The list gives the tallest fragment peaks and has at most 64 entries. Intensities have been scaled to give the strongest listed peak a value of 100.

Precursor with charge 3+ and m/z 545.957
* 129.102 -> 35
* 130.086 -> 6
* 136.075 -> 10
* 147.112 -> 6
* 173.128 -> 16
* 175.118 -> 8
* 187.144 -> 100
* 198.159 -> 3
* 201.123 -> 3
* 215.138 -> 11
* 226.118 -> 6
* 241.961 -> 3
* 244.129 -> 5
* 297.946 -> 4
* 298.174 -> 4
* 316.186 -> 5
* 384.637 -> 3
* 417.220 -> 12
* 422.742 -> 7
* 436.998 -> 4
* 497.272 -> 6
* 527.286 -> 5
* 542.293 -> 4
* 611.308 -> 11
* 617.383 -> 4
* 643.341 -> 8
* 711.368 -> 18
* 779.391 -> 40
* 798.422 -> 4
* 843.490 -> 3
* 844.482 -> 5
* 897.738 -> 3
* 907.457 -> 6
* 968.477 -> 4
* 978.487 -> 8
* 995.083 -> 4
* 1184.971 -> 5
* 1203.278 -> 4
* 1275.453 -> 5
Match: TITVDKAQPHQGGAGR
Reliability: almost certain
Modifications: none
Chemical formula: C68H114N24O23
Precursor neutral mass: 1634.849 Da
Labelled peaks:
173.128 → int. TV-CO
175.118 → y1
187.144 → a2
201.123 → int. TV
215.138 → b2
226.118 → int. QP
244.129 → int. DK
298.174 → b3-H2O
316.186 → b3
417.220 → y5
611.308 → y12++
711.368 → y14++
779.391 → y8
907.457 → y9
978.487 → y10

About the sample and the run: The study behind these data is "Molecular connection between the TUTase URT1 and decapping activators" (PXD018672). The biological material was derived from Arabidopsis thaliana. Digestion of the proteins employed trypsin.